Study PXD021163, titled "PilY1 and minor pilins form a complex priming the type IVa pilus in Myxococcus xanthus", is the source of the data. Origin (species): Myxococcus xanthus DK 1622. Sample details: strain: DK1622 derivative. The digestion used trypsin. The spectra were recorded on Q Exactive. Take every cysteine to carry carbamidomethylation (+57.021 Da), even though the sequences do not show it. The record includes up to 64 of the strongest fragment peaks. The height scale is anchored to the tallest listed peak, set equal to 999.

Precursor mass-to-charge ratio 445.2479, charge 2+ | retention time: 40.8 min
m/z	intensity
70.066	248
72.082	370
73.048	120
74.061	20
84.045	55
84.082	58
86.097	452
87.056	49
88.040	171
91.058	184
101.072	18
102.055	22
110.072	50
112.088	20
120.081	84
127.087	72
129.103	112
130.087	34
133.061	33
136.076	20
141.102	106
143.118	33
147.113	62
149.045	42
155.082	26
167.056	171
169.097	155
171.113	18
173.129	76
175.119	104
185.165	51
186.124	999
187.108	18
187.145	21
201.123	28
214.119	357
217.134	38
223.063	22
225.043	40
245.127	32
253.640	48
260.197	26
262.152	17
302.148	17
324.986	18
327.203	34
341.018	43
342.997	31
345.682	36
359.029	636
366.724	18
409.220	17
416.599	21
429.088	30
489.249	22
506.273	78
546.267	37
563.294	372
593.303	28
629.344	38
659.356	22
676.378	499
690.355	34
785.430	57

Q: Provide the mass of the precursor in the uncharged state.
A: 888.481 Da, i.e. (m/z − 1.00728) × 2.

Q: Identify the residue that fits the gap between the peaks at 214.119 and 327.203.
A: That is a gap of 113.084, so it matches leucine or isoleucine (L/I) (residue mass 113.084).

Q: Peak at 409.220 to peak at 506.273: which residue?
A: The residue mass of proline (P) is 97.053, which matches the gap of 97.053.

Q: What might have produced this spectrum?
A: NVIGPFSR [confident, 99%]

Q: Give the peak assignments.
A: 70.066 -> imm. P; 72.082 -> imm. V; 86.097 -> imm. L/I; 87.056 -> a1+; 112.088 -> imm. R-NH3; 120.081 -> imm. F; 127.087 -> GP-CO internal; 143.118 -> IG-CO internal; 155.082 -> GP internal; 171.113 -> IG internal; 175.119 -> y1+; 186.124 -> a2+; 214.119 -> b2+; 245.127 -> y2-NH3+; 253.640 -> y4++; 262.152 -> y2+; 302.148 -> GPF internal; 327.203 -> b3+; 409.220 -> y3+; 489.249 -> y4-NH3+; 506.273 -> y4+; 546.267 -> y5-NH3+; 563.294 -> y5+; 659.356 -> y6-NH3+; 676.378 -> y6+

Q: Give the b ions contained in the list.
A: b2 and b3.

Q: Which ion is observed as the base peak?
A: The signal at m/z 186.124 corresponds to a2+, namely the first 2 residues (NV), charge 1+, minus CO.

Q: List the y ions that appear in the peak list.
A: y1, y2, y3, y4, y5 and y6.

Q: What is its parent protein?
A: Bifunctional protein GlmU (glmU, Q1DCI1), residues 327 to 334.